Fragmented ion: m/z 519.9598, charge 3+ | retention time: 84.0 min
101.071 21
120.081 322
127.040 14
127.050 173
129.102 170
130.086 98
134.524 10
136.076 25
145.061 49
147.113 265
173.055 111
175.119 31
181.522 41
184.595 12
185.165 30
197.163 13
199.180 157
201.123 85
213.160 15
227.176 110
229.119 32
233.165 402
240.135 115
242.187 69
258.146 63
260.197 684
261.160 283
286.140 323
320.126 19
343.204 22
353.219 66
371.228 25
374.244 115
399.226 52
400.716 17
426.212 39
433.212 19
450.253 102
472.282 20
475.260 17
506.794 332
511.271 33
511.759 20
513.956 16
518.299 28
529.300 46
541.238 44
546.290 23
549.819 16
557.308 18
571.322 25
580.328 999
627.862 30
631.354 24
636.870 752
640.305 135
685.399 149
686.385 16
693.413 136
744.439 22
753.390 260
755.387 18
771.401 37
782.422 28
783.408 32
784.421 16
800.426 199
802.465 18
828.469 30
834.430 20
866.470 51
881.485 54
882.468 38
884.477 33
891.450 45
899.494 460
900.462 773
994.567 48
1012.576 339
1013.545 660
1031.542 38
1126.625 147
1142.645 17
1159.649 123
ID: GDILFLVDRGPDLK, 99%
Mods: none; Molecular formula: C71H116N18O21; Monoisotopic mass: 1556.8562 Da; Mass error: +0.9 ppm; Intensity explained: 71%; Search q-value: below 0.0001; From protein: Signal peptidase complex catalytic subunit SEC11 (TGME49_280740, A0A125YQA1); Location: 109-122; Measured neutral mass: 1556.858 Da; Residues whose order the peaks leave open: G1-D2, P11-D12
Annotated peaks: 147.11 y(1) +K; 260.20 y(2) +L; 472.28 y(4) +PD; 529.30 y(5) +G; 685.40 y(6) +R; 343.20 y(6)++; 800.43 y(7) +D; 400.72 y(7)++; 899.49 y(8) +V; 450.25 y(8)++; 1012.58 y(9) +L; 506.79 y(9)++; 1159.65 y(10) +F; 580.33 y(10)++; 636.87 y(11)++ +L; 693.41 y(12)++ +I; 173.06 b(2) +GD; 286.14 b(3) +I; 399.23 b(4) +L; 546.29 b(5) +F; 129.10 y(1)-H2O; 130.09 y(1)-NH3; 242.19 y(2)-H2O; 782.42 y(7)-H2O; 783.41 y(7)-NH3; 881.49 y(8)-H2O; 882.47 y(8)-NH3; 994.57 y(9)-H2O; 571.32 y(10)-H2O++; 627.86 y(11)-H2O++; 145.06 a(2); 258.15 a(3); 371.23 a(4); 518.30 a(5); 513.96 prec-H2O+++; 185.17 int. LV-CO; 199.18 int. IL-CO; 201.12 int. DI-CO; 213.16 int. LV; 227.18 int. IL; 229.12 int. DI; 233.17 int. LF-CO; 261.16 int. LF; 374.24 int. ILF; 426.21 int. DRGP; 120.08 Imm-F

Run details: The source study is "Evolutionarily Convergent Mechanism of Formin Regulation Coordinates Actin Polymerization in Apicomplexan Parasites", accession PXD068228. Source organism: Toxoplasma gondii ME49. The sample: strain: ME49; extract: in-gel tryptic digest. Enzyme used for proteolysis: trypsin. Instrument: Orbitrap Eclipse.